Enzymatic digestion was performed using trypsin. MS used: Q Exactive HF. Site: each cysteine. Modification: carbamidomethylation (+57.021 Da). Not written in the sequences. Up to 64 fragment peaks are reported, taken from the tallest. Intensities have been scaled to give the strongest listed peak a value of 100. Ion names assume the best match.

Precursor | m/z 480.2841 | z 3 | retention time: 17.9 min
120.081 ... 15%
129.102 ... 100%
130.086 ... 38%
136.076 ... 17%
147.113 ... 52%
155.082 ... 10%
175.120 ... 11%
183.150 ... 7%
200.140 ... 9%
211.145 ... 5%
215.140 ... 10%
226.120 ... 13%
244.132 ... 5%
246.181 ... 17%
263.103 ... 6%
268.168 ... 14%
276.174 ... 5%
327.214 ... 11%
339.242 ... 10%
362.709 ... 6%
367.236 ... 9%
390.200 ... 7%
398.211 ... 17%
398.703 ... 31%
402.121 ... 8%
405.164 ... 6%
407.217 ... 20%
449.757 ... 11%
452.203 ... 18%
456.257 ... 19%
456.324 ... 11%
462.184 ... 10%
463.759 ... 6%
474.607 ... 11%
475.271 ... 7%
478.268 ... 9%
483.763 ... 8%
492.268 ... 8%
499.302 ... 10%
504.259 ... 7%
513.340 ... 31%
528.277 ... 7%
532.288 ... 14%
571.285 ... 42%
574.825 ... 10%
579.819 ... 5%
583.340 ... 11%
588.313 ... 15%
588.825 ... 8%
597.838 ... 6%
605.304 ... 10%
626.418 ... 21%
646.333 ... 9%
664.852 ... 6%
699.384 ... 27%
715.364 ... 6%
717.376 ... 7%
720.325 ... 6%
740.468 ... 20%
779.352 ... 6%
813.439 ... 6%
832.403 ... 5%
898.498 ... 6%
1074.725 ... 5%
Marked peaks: y1 (147.113), y2 (246.181), y4 (456.324), y5 (513.340), y6 (626.418), y7 (740.468), b3 (327.214), b4 (456.257), b5 (571.285), b6 (699.384), b7++ (407.217), b8++ (463.759), b9++ (492.268), y1-H2O (129.102), y1-NH3 (130.086), y11-NH3++ (597.838), b7-H2O++ (398.211), b7-NH3++ (398.703), b10-NH3++ (532.288), b11-NH3++ (588.825), p-NH3+++ (474.607), internal GP (155.082), internal PL-CO (183.150), internal PL (211.145), internal DK (244.132), internal LGP (268.168), internal GPLV (367.236)
Assignment: RAVEDKNLGPLVK
Confidence in the match: confident, 99%
Formula: C63H111N19O19
Share of listed intensity explained: 63%
Bonds covered: 9 of 12
Neutral mass: 1437.830 Da